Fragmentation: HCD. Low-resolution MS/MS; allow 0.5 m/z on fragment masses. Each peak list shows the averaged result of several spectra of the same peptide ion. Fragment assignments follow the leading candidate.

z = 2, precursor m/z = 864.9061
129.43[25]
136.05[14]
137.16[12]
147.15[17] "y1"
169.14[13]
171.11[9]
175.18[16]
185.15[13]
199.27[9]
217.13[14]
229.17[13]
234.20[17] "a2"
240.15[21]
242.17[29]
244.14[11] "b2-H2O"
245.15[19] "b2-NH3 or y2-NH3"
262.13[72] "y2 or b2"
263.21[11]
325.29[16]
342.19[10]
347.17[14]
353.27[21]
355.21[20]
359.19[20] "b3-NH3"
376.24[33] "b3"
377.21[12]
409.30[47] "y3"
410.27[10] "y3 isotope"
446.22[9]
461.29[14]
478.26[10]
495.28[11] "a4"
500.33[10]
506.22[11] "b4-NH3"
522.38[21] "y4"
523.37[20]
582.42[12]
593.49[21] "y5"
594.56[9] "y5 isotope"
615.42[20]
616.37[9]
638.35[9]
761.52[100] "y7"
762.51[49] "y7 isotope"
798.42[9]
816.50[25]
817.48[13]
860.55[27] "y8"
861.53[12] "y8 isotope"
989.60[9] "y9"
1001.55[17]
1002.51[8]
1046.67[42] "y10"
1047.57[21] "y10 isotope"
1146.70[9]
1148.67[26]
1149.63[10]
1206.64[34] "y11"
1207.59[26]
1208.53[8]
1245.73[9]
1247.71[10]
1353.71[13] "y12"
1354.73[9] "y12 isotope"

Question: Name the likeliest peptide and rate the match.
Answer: FNNFC(+57.02)GEVPAAIFDK
Match probability: 99%

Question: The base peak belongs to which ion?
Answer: m/z 761.52 is identified as y7, representing the last 7 residues (PAAIFDK), charge 1+.